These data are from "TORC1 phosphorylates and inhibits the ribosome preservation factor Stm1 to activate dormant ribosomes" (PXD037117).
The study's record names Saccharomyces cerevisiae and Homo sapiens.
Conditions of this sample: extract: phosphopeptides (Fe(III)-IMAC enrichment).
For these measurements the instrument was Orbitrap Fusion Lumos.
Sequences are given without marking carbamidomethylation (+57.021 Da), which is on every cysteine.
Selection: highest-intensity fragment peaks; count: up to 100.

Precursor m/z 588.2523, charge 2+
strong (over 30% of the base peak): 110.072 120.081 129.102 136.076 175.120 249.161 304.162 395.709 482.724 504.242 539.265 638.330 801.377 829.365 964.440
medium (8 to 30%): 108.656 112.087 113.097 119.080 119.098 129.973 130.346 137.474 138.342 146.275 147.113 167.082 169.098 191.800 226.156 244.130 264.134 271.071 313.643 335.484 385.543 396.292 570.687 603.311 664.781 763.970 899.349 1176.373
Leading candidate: LYS[Phospho]EVAEER
Estimated confidence: secure
Next best: none close
Error: -0.6 ppm | Share of listed intensity explained: 45% | Cleavages seen: 5 of 8
Explained peaks: 175.120 [y1 +R] | 304.162 [y2 +E] | 504.242 [y4 +AE] | 603.311 [y5 +V] | 899.349 [y7 +S[Phospho]E] | 801.377 [y7-H3PO4] | 964.440 [y8-H3PO4] | 482.724 [y8-H3PO4^2+] | 249.161 [a2] | 539.265 [prec-H3PO4^2+] | 112.087 [R-NH3 immonium] | 136.076 [Y immonium]